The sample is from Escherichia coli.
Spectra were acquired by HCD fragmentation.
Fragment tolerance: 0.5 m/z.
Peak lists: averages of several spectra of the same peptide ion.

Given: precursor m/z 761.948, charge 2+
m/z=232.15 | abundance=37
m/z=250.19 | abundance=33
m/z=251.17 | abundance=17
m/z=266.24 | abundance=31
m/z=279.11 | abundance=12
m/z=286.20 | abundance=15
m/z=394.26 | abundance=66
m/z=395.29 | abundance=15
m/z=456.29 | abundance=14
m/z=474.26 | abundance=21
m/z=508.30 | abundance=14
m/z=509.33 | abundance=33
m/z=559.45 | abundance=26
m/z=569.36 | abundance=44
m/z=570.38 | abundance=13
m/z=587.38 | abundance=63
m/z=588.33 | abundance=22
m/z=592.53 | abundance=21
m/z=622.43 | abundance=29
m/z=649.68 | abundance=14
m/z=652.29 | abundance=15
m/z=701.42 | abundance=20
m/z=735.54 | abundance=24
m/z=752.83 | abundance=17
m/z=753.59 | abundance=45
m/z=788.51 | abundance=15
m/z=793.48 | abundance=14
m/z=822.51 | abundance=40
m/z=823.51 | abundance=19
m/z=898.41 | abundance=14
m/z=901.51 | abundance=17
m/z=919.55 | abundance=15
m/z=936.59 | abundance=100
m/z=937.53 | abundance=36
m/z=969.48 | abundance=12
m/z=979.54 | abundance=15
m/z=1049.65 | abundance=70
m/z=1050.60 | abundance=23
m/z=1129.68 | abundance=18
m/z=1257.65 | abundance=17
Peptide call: Q(pyro)L(+6)DKLNSLLDGAL(+6)K
P(correct): 99%
Lower-ranked matches: none
PTMs: cyclisation to pyroglutamate on Q1, a heavy SILAC label on L2 and a heavy SILAC label on L13
Chemical formula: C55[13C]12H115N17O22
Species: Escherichia coli
Explained peaks:
m/z=232.15 | abundance=37 | ion=unknown
m/z=250.19 | abundance=33 | ion=unknown
m/z=251.17 | abundance=17 | ion=unknown
m/z=266.24 | abundance=31 | ion=y(2)
m/z=279.11 | abundance=12 | ion=unknown
m/z=286.20 | abundance=15 | ion=unknown
m/z=394.26 | abundance=66 | ion=y(4)
m/z=395.29 | abundance=15 | ion=y(4) iso1
m/z=456.29 | abundance=14 | ion=b(4)-H2O
m/z=474.26 | abundance=21 | ion=b(4)
m/z=508.30 | abundance=14 | ion=unknown
m/z=509.33 | abundance=33 | ion=y(5)
m/z=559.45 | abundance=26 | ion=a(5)
m/z=569.36 | abundance=44 | ion=b(5)-H2O
m/z=570.38 | abundance=13 | ion=unknown
m/z=587.38 | abundance=63 | ion=b(5)
m/z=588.33 | abundance=22 | ion=b(5) iso1
m/z=592.53 | abundance=21 | ion=unknown
m/z=622.43 | abundance=29 | ion=y(6)
m/z=649.68 | abundance=14 | ion=unknown
m/z=652.29 | abundance=15 | ion=unknown
m/z=701.42 | abundance=20 | ion=b(6)
m/z=735.54 | abundance=24 | ion=y(7)
m/z=752.83 | abundance=17 | ion=precursor-H2O(2+)
m/z=753.59 | abundance=45 | ion=unknown
m/z=788.51 | abundance=15 | ion=b(7)
m/z=793.48 | abundance=14 | ion=unknown
m/z=822.51 | abundance=40 | ion=y(8)
m/z=823.51 | abundance=19 | ion=y(8) iso1
m/z=898.41 | abundance=14 | ion=unknown
m/z=901.51 | abundance=17 | ion=b(8)
m/z=919.55 | abundance=15 | ion=y(9)-NH3
m/z=936.59 | abundance=100 | ion=y(9)
m/z=937.53 | abundance=36 | ion=y(9) iso1
m/z=969.48 | abundance=12 | ion=unknown
m/z=979.54 | abundance=15 | ion=unknown
m/z=1049.65 | abundance=70 | ion=y(10)
m/z=1050.60 | abundance=23 | ion=y(10) iso1
m/z=1129.68 | abundance=18 | ion=b(10)
m/z=1257.65 | abundance=17 | ion=b(12)